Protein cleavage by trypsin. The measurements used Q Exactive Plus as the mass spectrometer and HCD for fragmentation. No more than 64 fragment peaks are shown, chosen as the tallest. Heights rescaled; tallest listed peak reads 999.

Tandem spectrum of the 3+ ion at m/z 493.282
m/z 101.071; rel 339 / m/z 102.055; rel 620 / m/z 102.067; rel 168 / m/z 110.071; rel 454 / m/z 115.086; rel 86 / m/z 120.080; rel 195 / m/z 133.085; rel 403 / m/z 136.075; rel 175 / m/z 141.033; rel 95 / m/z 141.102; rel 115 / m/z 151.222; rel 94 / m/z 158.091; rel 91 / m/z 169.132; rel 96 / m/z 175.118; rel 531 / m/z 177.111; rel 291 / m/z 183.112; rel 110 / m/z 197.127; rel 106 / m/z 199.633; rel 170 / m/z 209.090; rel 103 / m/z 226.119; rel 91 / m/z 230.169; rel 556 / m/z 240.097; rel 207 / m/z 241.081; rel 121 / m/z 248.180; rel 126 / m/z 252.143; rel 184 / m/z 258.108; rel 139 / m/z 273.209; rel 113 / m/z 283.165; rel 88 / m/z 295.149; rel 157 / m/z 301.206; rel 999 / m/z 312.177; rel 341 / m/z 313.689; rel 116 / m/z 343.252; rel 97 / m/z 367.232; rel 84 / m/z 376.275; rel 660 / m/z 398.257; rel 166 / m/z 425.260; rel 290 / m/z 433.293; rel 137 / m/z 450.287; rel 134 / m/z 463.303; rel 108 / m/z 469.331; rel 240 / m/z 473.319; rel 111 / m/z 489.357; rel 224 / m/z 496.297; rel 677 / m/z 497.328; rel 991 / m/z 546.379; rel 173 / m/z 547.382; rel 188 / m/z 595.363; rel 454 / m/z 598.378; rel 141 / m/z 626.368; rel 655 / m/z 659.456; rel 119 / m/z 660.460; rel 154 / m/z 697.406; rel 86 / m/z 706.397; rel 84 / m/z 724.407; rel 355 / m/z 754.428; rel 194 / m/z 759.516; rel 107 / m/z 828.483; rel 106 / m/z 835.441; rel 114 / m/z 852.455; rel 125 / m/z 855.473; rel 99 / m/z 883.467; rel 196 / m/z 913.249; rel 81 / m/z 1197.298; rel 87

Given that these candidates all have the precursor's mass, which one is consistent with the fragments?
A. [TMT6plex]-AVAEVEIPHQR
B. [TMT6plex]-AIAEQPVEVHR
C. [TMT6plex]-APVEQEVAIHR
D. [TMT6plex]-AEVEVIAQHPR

C, that is, [TMT6plex]-APVEQEVAIHR.

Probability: 99%
Peak assignments:
immonium Q 101.071
immonium E 102.055
immonium H 110.071
y1-NH3 158.091
internal-PV-CO 169.132
y1 175.118
internal-PV 197.127
tag ion 230.169
internal-EQ-H2O 240.097
internal-EQ 258.108
a1 273.209
y2-NH3 295.149
b1 301.206
y2 312.177
b2 398.257
y3 425.260
a3 469.331
y4 496.297
b3 497.328
y5 595.363
a4 598.378
b4 626.368
y6-H2O 706.397
y6 724.407
b5 754.428
y7-NH3 835.441
y7 852.455
a6 855.473
b6 883.467